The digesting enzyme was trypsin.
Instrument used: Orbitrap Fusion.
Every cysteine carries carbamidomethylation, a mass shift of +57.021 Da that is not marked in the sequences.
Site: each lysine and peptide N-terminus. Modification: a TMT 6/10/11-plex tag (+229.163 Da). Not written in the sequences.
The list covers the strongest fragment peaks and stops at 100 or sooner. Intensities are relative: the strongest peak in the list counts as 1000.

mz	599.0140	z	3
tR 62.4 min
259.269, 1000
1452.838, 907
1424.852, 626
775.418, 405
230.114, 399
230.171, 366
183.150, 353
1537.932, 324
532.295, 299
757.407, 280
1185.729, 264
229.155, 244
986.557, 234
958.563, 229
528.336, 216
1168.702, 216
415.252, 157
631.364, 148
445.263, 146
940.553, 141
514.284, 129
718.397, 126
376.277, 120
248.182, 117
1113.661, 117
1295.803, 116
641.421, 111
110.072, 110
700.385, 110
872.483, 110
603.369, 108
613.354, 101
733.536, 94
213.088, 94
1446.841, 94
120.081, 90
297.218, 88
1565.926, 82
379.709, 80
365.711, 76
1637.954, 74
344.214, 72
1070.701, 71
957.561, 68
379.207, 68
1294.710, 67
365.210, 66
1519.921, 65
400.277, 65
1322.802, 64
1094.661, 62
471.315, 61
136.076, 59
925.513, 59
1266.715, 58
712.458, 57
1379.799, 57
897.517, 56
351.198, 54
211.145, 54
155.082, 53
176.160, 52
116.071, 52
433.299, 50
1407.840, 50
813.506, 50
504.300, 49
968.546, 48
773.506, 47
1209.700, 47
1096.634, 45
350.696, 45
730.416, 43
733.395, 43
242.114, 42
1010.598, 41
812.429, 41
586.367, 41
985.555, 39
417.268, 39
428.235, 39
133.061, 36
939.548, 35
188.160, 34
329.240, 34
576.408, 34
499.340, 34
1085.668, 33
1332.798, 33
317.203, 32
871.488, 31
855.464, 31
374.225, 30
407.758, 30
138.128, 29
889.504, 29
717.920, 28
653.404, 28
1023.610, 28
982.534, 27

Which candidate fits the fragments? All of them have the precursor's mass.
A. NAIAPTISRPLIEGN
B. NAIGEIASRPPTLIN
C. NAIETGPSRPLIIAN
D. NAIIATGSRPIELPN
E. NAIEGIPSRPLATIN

Option: D; peptide: NAIIATGSRPIELPN. How many b and y ions does each candidate match? 4 for A, 7 for B, 4 for C, 14 for D and 6 for E.

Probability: 99%
Interpreted peaks:
- 1452.838: b12
- 1424.852: a12
- 230.114: y2
- 230.171: tag ion
- 1537.932: a13
- 528.336: b3
- 415.252: b2
- 1113.661: b9
- 641.421: b4
- 213.088: y2-NH3
- 1565.926: b13
- 344.214: b1
- 957.561: b8
- 925.513: y8
- 712.458: b5
- 813.506: b6
- 1096.634: b9-NH3
- 133.061: y1
- 939.548: b8-H2O
- 1085.668: a9
- 717.920: b12-H2O++
- 653.404: b11-H2O++
- 982.534: y9